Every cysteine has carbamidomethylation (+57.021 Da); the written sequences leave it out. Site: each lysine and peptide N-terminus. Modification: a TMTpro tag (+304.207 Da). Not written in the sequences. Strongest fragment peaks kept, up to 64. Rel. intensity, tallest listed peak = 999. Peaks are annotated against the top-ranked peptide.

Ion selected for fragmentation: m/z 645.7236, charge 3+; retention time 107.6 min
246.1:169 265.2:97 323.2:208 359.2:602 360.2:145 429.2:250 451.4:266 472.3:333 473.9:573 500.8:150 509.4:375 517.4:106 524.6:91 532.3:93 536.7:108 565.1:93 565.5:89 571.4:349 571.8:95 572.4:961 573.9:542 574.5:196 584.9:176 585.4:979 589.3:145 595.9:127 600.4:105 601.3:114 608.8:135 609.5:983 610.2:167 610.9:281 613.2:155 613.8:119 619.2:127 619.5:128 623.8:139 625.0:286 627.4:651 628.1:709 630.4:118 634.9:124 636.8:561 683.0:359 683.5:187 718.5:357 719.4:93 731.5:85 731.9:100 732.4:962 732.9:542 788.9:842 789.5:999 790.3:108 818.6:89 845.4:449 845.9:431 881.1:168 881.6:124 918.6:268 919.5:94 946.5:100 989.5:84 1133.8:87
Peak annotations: 246.1 -> y2; 359.2 -> y3; 360.2 -> y3 iso1; 472.3 -> y4; 509.4 -> b8²⁺; 517.4 -> b2; 565.1 -> b9-H2O²⁺; 571.4 -> y5; 573.9 -> b9²⁺; 600.4 -> b10-H2O²⁺; 609.5 -> b10²⁺; 630.4 -> b3; 683.0 -> b11²⁺; 718.5 -> y6; 719.4 -> y6 iso1; 731.5 -> b4; 732.4 -> b12²⁺; 788.9 -> b13²⁺; 789.5 -> y7; 790.3 -> y7 iso1; 818.6 -> b5; 845.4 -> b14²⁺; 881.1 -> b15²⁺; 918.6 -> y8; 919.5 -> y8 iso1; 946.5 -> b7; 989.5 -> y9
Possible identities:
1. VLLTSGAAEAFVLIAR	99%
Mods: only the fixed ones
Chemical formula: C83[13C]7H152N20[15N]2O24
Monoisotopic mass: 1934.1525 Da
Backbone bonds with an ion: 13 of 15
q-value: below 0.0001
Taxon: Streptomyces formicae
Precursor neutral mass: 1934.149 Da
Order not fixed by the main ion series: V1-L2, G6-A7

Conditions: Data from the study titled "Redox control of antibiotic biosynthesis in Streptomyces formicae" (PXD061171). The sample was prepared from Streptomyces formicae. Sample details: material: whole-cell biomass; medium: SFM agar; time: 5 days growth. Digested with trypsin. Run on Orbitrap Eclipse, fragmented with CID. MS2 resolution: low (0.5 m/z tolerance).